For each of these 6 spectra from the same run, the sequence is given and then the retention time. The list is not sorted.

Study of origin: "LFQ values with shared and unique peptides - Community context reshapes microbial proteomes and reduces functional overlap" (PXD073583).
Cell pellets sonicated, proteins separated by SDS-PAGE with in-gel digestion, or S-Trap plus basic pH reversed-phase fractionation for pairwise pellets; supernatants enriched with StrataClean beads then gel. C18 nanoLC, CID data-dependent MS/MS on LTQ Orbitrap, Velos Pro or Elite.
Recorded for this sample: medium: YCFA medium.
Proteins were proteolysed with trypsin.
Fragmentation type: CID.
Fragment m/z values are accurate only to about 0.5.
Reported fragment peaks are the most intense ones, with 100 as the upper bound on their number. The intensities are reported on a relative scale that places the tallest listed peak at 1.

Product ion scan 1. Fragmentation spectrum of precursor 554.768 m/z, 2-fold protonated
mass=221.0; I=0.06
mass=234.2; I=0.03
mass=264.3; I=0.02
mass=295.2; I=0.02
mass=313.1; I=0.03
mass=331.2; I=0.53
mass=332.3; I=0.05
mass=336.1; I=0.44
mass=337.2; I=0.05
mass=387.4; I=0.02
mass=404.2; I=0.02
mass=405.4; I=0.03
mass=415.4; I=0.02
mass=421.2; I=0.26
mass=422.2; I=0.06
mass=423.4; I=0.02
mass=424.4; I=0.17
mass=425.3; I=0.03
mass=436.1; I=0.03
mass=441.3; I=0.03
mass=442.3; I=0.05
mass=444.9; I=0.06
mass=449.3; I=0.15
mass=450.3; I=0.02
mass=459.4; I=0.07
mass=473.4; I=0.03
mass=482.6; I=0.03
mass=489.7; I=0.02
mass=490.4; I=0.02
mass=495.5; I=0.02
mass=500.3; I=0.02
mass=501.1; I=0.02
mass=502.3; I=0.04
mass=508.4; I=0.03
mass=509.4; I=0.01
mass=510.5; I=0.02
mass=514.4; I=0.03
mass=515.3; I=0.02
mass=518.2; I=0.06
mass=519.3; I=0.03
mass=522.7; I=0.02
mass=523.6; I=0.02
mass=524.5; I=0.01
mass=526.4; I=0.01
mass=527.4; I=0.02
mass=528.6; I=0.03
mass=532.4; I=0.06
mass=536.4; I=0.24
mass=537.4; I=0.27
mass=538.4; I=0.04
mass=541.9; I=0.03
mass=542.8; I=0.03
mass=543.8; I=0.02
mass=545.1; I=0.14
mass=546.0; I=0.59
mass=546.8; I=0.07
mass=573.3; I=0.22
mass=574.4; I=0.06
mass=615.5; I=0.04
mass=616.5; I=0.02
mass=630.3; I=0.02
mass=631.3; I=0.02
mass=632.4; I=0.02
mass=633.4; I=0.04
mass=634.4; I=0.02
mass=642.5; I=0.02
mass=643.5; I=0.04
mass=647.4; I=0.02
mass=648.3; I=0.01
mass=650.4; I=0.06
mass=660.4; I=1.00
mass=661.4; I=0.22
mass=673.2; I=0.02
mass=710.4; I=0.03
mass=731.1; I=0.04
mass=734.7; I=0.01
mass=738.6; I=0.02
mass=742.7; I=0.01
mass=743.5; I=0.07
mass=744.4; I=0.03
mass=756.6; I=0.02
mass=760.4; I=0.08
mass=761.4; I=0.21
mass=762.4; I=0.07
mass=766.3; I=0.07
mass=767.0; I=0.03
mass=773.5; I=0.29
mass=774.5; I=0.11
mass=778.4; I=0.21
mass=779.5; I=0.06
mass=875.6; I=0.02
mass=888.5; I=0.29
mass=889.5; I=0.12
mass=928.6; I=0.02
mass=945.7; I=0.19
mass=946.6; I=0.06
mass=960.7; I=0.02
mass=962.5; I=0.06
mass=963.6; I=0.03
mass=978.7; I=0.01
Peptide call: YGDLSNQPSK
Confidence: 99%
Other candidates: -
Identified fragments: y6 660.4 | precursor-H2O^2 546.0 | y3 331.2 | b3 336.1 | y7 773.5 | y8 888.5 | a4 421.2 | b5 536.4 | y5 573.3 | y6 13C 661.4 | b7 778.4 | b7-NH3 761.4 | y9 945.7 | b4 449.3 | y8 13C 889.5 | y7 13C 774.5 | b7-H2O 760.4 | b7-NH3 13C 762.4 | y4 459.4 | y5 13C 574.4 | b9 962.5 | b6 650.4 | y9 13C 946.6 | b5-H2O 518.2 | b7 13C 779.5 | y4-NH3 442.3 | b6-NH3 633.4 | y4-H2O 441.3 | y2 234.2 | b9 13C 963.6 | b4 13C 450.3 | b6-NH3 13C 634.4
Elution time: 21.9 minutes

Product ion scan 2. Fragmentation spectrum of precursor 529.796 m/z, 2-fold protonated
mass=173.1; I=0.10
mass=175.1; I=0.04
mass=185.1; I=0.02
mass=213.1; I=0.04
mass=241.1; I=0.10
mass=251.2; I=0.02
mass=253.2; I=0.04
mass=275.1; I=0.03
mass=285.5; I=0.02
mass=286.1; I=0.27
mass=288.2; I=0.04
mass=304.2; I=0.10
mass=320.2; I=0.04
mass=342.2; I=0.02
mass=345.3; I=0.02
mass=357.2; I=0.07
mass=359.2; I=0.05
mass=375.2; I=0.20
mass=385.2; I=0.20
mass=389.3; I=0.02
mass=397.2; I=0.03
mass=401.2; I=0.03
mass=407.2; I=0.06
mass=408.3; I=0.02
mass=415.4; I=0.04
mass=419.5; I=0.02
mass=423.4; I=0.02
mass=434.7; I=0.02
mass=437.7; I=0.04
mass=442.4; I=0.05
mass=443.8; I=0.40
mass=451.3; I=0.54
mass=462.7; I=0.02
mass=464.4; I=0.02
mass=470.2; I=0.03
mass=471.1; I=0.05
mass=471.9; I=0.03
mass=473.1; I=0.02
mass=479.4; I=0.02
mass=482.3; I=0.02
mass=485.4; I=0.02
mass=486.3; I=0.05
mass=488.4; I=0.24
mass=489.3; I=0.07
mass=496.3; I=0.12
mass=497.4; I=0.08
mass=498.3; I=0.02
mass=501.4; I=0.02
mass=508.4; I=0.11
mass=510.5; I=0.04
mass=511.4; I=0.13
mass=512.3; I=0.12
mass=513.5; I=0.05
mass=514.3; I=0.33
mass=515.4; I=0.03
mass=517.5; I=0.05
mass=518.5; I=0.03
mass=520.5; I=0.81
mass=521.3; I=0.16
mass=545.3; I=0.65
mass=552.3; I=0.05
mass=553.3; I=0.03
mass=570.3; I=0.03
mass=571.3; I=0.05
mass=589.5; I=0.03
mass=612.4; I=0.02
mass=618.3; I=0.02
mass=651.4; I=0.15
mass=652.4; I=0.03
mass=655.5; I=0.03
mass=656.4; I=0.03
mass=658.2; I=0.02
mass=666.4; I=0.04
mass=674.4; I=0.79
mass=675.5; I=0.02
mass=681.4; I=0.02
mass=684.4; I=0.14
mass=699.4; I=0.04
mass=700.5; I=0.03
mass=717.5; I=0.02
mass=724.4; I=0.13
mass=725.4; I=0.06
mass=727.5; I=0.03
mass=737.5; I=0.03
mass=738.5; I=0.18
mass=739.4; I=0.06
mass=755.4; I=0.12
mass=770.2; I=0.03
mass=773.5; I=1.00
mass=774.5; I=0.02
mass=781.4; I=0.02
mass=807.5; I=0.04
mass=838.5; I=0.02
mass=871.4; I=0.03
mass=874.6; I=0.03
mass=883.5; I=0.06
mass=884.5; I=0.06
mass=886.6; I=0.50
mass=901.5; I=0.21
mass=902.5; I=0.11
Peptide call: TAIVEGIAER
Confidence: 99%
Other candidates: -
Identified fragments: y7 773.5 | precursor-H2O^2 520.5 | y6 674.4 | y5 545.3 | y8 886.6 | y8^2 443.8 | b5 514.3 | b3 or y2-H2O 286.1 | y4 488.4 | y3 375.2 | b4 385.2 | b7 684.4 | b8 or y7-H2O 755.4 | b5-H2O 496.3 | y2 304.2 | b2 173.1 | y4 13C 489.3 | b9 884.5 | b6 571.3 | b7-H2O 666.4 | y1 175.1 | b8-H2O 737.5 | b5 13C 515.4 | a8 727.5 | y6 13C 675.5 | y7 13C 774.5
Elution time: 38.5 minutes

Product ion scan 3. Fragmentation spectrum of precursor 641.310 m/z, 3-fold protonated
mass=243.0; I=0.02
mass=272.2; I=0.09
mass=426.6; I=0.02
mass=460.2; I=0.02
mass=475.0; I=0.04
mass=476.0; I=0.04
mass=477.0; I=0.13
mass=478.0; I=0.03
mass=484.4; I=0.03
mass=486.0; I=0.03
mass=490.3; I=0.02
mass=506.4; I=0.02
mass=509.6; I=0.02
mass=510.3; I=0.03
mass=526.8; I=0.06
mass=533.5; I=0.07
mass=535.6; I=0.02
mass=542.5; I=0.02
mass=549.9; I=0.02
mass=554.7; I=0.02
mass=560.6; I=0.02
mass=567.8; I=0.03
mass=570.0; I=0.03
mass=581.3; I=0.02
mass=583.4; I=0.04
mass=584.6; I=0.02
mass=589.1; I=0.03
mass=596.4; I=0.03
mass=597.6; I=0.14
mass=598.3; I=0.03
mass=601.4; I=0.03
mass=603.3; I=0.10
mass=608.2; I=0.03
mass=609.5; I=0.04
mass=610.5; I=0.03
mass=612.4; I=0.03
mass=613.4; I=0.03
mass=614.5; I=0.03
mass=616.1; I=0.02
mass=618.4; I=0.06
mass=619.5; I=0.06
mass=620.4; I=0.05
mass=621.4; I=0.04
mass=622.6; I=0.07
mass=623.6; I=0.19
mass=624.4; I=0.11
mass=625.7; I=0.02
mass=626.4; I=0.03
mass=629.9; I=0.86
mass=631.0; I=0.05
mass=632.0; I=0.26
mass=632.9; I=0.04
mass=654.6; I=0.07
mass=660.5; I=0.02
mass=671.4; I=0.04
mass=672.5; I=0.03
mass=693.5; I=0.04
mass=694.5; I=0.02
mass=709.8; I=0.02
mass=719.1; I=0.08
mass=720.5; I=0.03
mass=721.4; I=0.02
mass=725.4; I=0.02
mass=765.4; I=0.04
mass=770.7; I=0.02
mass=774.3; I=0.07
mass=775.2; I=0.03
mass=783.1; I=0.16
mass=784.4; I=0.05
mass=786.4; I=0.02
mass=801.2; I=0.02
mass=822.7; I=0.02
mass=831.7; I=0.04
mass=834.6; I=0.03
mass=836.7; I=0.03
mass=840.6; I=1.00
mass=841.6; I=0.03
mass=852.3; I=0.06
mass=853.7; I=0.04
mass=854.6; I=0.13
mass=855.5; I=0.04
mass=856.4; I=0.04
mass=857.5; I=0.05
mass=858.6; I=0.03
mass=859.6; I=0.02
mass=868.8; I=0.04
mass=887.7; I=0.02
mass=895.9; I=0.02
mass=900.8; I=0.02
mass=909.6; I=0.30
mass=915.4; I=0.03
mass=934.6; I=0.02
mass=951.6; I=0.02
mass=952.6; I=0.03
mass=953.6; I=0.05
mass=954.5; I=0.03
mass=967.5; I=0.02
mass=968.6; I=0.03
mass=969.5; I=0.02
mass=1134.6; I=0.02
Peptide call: NQDQEIENVSEDFVKK
Confidence: 99%
Other candidates: -
Identified fragments: y14^2 840.6 | y13^2 783.1 | y10^2 or y15-H2O^3 597.6 | y15^3 603.3 | y12^2 719.1 | y6 765.4 | b2 243.0 | y8 951.6
Elution time: 49.2 minutes

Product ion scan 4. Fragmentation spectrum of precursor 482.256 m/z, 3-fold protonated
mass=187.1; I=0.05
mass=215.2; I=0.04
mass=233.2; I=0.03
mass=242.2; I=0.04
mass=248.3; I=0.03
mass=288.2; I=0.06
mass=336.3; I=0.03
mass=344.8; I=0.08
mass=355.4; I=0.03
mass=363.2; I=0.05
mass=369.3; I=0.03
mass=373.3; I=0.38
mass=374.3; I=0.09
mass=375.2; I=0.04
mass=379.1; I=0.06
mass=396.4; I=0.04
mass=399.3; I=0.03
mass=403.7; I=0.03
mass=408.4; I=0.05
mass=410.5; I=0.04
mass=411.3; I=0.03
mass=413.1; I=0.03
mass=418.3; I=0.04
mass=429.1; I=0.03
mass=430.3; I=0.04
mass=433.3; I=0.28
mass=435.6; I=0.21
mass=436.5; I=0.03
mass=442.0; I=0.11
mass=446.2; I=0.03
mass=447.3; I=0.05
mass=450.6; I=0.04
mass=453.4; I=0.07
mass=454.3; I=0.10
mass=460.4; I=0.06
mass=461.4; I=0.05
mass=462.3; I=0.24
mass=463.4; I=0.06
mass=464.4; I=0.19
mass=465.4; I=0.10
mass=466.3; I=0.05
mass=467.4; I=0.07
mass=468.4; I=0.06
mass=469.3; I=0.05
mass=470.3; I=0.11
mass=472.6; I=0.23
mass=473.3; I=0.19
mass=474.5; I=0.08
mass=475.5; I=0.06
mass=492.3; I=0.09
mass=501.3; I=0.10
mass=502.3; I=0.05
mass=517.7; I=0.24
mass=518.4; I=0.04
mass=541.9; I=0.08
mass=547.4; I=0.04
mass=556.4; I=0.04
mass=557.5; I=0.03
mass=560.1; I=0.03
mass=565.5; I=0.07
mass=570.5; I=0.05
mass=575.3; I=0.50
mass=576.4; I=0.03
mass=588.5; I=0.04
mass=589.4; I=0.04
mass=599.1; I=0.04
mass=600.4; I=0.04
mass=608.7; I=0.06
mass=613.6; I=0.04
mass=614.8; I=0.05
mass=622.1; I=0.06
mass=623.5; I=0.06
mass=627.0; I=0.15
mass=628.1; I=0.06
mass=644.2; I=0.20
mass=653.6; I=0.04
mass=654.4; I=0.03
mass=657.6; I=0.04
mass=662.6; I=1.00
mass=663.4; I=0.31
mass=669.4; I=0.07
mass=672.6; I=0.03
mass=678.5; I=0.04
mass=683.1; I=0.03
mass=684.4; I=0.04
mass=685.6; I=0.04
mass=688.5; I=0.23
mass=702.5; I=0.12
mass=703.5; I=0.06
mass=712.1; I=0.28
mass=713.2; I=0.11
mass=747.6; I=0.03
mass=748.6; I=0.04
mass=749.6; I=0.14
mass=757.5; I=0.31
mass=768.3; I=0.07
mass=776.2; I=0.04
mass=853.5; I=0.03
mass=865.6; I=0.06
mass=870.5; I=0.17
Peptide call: IADDNDLLLVDTK
Confidence: 99%
Other candidates: -
Identified fragments: y5 575.3 | b7 757.5 | y4 462.3 | y6 688.5 | b8^2 435.6 | b6 644.2 | b8 870.5 | a5 501.3 | b9^2 492.3 | y4 13C 463.4 | y3 363.2 | y5 13C 576.4
Elution time: 57.9 minutes

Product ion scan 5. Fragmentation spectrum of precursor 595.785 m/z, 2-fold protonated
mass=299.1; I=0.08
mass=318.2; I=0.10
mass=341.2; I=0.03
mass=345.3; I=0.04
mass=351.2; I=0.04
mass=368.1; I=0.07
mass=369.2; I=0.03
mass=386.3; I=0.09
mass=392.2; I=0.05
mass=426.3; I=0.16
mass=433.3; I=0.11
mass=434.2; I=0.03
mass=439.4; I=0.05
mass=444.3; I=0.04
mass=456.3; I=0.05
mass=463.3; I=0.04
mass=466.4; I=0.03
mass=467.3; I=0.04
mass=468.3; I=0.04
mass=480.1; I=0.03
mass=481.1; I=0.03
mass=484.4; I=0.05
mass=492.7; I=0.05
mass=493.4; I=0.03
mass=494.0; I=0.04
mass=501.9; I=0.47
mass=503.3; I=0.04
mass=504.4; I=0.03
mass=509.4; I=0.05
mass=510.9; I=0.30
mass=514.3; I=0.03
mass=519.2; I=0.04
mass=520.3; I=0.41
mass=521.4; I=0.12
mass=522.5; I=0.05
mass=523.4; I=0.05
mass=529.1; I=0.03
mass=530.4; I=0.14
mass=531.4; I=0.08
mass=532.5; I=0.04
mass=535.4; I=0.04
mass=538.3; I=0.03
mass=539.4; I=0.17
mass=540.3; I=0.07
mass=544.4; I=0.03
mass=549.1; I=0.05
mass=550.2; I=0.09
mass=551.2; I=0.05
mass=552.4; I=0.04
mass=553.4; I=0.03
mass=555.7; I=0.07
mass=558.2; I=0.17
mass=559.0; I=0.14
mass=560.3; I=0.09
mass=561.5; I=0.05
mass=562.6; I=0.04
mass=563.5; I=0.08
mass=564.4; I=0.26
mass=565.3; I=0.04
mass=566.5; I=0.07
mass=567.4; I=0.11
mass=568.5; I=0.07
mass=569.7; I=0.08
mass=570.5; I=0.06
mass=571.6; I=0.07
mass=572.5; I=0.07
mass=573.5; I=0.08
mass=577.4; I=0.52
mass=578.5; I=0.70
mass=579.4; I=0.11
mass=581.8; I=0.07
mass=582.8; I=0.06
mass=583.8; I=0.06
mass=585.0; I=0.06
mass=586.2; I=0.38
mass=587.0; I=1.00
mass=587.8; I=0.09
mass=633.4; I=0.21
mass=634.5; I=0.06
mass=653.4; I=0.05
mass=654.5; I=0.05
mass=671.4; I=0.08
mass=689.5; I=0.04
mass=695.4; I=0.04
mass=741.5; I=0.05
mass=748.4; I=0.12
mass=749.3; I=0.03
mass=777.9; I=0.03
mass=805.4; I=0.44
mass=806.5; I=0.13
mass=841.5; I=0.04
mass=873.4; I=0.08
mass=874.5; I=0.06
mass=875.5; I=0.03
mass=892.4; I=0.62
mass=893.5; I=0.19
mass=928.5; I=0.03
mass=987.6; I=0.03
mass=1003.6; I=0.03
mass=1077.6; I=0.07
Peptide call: LGQSGDISDNGK
Confidence: 99%
Other candidates: -
Identified fragments: precursor-H2O^2 587.0 | y9 892.4 | y10-H2O^2 501.9 | y8 805.4 | y5 520.3 | y10^2 510.9 | y6 633.4 | y9 13C 893.5 | b6 558.2 | y11^2 539.4 | b5-NH3 426.3 | y8 13C 806.5 | y5 13C 521.4 | y7 748.4 | y4 433.3 | y3 318.2 | b4 386.3 | b3 299.1 | b9 873.4 | b7 671.4 | y11 1077.6 | y6 13C 634.5 | b7-H2O 653.4 | b8-NH3 741.5 | y7 13C 749.3 | y4 13C 434.2
Elution time: 20.9 minutes

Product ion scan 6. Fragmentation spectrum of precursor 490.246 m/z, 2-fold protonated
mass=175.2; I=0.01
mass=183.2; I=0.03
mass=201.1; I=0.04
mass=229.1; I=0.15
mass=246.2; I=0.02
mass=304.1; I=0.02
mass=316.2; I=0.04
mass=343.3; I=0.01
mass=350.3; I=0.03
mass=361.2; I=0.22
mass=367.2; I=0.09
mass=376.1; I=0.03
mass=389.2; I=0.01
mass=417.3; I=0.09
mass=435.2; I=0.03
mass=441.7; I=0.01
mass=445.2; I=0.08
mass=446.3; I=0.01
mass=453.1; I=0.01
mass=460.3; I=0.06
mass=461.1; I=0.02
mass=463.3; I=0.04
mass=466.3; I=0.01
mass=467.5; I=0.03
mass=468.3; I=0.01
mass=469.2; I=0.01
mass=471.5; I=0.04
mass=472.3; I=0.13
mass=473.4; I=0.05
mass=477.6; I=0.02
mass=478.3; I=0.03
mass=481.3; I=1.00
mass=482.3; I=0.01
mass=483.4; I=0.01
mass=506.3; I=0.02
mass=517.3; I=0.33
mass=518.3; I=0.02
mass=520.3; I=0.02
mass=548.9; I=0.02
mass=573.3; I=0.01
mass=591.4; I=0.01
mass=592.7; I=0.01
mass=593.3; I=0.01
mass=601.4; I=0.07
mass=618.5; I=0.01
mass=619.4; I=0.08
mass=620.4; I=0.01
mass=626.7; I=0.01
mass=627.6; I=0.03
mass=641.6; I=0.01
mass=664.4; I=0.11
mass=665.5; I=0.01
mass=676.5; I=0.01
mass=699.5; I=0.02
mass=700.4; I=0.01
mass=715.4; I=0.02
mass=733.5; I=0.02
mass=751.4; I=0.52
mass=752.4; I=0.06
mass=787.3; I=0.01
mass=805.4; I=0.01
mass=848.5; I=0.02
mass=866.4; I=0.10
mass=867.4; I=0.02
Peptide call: IDSFGVGER
Confidence: 99%
Other candidates: -
Identified fragments: precursor-H2O^2 481.3 | y7 751.4 | y5 517.3 | y3 361.2 | b2 229.1 | y6 664.4 | y8 866.4 | y7-H2O^2 367.2 | b6 619.4 | b4-H2O 445.2 | b6-H2O 601.4 | y4 460.3 | y7 13C 752.4 | b4 463.3 | b3 316.2 | a2 201.1 | a4 435.2 | y5 13C 518.3 | y4 13C 461.1 | y8 13C 867.4 | b6 13C 620.4 | b4-H2O 13C 446.3 | y6 13C 665.5
Elution time: 37.3 minutes